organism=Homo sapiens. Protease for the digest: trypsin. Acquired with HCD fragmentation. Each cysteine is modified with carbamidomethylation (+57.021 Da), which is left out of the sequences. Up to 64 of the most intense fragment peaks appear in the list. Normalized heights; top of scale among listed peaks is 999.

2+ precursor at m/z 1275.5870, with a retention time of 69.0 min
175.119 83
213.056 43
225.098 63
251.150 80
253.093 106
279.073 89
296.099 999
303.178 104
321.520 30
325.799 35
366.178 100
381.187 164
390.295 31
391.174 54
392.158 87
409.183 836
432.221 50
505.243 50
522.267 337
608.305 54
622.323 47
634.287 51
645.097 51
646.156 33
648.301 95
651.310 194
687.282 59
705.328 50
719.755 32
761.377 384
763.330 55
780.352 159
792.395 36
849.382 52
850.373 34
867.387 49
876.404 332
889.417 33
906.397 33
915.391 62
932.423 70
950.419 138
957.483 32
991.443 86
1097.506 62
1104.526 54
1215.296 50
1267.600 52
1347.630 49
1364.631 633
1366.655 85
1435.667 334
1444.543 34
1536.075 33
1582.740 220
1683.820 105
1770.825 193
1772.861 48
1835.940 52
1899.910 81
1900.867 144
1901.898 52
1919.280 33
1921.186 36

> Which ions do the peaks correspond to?
| m/z | ion |
|---|---|
| 175.119 | y1 |
| 303.178 | y2 |
| 432.221 | y3 |
| 648.301 | y5 |
| 761.377 | y6 |
| 876.404 | y7 |
| 991.443 | y8 |
| 1104.526 | y9 |
| 1267.600 | y10 |
| 634.287 | y10++ |
| 1364.631 | y11 |
| 1435.667 | y12 |
| 1582.740 | y13 |
| 1770.825 | y15 |
| 950.419 | y16++ |
| 296.099 | b2 |
| 409.183 | b3 |
| 522.267 | b4 |
| 651.310 | b5 |
| 780.352 | b6 |
| 867.387 | b7 |
| 391.174 | b3-H2O |
| 849.382 | b7-H2O |
| 1097.506 | b9-H2O |
| 381.187 | a3 |
| 251.150 | int(HL) |

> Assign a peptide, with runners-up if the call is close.
- (+43.01)-DHLLEESTFAPYIDDLSEEQR: 0.99

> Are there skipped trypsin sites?
No missed cleavages.

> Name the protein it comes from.
Reticulon-1 (RTN1, Q16799), residues 252 to 272.

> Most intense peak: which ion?
m/z 296.099 represents b2, namely the first 2 residues (DH), charge 1+.

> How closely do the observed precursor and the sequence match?
That is an error of +1.4 ppm, since the calculated m/z is 1275.5852.